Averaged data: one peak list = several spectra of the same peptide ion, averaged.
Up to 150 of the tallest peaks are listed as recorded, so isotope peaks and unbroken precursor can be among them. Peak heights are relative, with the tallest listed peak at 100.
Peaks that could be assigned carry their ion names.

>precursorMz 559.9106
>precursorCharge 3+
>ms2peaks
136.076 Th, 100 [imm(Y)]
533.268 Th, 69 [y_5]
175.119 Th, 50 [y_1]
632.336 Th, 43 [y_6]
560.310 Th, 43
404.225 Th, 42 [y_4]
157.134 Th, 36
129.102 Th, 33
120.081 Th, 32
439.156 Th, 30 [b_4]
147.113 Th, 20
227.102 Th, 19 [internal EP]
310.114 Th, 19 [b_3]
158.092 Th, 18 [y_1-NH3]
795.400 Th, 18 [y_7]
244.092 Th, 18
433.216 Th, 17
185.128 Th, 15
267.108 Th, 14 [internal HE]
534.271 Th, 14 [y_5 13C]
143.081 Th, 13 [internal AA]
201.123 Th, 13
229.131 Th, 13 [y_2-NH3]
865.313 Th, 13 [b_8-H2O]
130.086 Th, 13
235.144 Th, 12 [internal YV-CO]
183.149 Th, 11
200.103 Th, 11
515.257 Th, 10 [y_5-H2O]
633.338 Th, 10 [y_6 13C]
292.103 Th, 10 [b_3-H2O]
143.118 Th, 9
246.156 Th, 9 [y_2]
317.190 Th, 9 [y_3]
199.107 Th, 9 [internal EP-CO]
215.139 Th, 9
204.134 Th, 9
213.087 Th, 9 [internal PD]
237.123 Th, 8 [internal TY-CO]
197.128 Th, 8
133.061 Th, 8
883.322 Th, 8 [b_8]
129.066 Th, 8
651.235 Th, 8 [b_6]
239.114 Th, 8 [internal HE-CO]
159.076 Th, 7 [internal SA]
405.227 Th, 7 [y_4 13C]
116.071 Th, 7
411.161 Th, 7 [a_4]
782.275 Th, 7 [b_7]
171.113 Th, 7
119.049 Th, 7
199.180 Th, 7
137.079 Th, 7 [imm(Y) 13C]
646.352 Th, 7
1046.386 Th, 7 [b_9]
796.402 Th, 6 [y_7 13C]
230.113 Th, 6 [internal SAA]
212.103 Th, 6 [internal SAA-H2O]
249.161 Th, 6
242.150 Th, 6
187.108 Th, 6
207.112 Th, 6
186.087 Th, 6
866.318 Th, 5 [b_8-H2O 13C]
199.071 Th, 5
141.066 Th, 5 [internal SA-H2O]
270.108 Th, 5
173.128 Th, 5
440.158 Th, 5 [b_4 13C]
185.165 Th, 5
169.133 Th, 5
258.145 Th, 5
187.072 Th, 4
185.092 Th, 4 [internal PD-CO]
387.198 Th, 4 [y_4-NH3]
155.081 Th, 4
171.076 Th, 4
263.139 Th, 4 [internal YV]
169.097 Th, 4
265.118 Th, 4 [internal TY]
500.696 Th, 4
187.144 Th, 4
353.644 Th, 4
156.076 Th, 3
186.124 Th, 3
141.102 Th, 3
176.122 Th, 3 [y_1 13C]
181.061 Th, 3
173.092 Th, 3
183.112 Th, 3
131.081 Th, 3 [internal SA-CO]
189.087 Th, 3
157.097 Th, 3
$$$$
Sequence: GDHEPDMTYVESAAR
Confidence: very high, 99%
Competing matches: none
Mods: none
Elemental formula: C69H104N20O27S
Backbone bonds with an ion: 11 of 14
Order taken from the database: G1-H3, P5-D6

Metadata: Sample: Escherichia coli. Fragmentation mode: HCD.